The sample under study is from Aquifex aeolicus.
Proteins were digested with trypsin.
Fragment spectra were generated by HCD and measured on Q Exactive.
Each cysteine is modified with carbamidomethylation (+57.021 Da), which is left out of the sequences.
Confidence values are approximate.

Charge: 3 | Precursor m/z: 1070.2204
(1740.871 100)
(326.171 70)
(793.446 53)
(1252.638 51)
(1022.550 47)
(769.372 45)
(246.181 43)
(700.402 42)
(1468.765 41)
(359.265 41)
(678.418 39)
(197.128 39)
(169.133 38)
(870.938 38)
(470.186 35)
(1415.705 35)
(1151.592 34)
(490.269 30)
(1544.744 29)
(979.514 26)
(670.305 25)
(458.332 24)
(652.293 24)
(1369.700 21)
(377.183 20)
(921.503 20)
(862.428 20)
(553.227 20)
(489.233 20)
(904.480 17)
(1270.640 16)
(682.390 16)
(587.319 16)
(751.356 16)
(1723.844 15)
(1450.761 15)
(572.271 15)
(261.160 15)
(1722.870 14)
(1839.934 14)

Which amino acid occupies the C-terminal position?
It is lysine (K).

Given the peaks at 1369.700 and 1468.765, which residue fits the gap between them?
Gap: 99.065 | Match: valine (V) | Residue mass: 99.068

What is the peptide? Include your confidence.
IFTGAPIPEGADTVVPVEYTETQDGYVIVK
How sure: 90%
Other candidates: -

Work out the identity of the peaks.
int(VP-CO) 169.133, int(VP) 197.128, y2+ 246.181, b2+ 261.160, int(PVE) 326.171, y3+ 359.265, int(FTGA) 377.183, y4+ 458.332, int(PEGAD) 470.186, int(PVEY) 489.233, b5+ 490.269, b6+ 587.319, y6+ 678.418, b7-H2O+ 682.390, b7+ 700.402, y7+ 793.446, y15-NH3++ 862.428, y15++ 870.938, y8-NH3+ 904.480, y8+ 921.503, y9+ 1022.550, y10+ 1151.592, y11+ 1252.638, b13+ 1270.640, b14+ 1369.700, y12+ 1415.705, b15-H2O+ 1450.761, b15+ 1468.765, y13+ 1544.744, y15-H2O+ 1722.870, y15-NH3+ 1723.844, y15+ 1740.871, y16+ 1839.934

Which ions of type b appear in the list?
b2, b5, b6, b7, b13, b14 and b15.

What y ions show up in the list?
y2, y3, y4, y6, y7, y8, y9, y10, y11, y12, y13, y15 and y16.